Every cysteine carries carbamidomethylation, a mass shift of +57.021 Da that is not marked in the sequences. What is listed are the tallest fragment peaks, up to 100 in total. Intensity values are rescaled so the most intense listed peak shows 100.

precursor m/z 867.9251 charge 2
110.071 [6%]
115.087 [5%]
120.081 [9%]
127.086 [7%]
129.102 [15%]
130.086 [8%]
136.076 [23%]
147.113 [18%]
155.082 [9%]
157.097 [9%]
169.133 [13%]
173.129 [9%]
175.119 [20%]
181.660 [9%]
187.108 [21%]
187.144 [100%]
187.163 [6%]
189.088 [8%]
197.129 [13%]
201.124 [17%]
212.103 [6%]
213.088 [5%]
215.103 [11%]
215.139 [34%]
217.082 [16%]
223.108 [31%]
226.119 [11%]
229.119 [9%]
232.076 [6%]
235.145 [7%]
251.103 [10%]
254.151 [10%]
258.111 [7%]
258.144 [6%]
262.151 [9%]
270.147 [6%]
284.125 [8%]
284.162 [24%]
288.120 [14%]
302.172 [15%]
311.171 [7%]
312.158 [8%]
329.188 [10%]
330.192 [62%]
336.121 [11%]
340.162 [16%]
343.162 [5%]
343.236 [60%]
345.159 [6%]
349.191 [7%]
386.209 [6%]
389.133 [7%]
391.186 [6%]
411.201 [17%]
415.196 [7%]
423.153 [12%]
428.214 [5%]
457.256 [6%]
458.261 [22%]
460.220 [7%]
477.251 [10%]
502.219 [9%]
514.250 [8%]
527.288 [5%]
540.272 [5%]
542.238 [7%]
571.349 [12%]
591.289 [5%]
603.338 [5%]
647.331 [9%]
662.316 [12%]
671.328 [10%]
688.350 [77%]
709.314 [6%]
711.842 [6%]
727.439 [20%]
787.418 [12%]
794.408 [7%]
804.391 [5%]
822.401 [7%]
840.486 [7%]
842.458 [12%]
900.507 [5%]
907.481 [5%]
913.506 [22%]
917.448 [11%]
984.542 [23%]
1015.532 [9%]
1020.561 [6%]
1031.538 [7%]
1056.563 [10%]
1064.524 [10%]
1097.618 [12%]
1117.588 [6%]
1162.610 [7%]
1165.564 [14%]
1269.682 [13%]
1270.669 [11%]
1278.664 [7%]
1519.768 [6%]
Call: DVSEAAFDLVPNQAMK (very strong)
Formula: C75H119N19O26S
Monoisotopic mass: 1733.8294 Da
Share of listed intensity explained: 19%
Backbone bonds with an ion: 11 of 15
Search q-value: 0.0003
Species: Mycobacterium tuberculosis
Precursor neutral mass: 1733.836 Da
Fragment matches:
y1 +K 147.113
y3 +AM 349.191
y4 +Q 477.251
y5 +N 591.289
y6 +P 688.350
y7 +V 787.418
y8 +L 900.507
y9 +D 1015.532
y10 +F 1162.610
b2 +DV 215.103
b5 +SEA 502.219
y1-H2O 129.102
y1-NH3 130.086
y4-NH3 460.220
y6-NH3 671.328
b3-H2O 284.125
a2 187.108
imm. F 120.081

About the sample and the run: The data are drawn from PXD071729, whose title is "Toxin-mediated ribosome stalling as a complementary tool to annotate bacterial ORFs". The sample was prepared from Mycobacterium tuberculosis H37Rv. Enzyme: trypsin. Which instrument? Orbitrap Eclipse.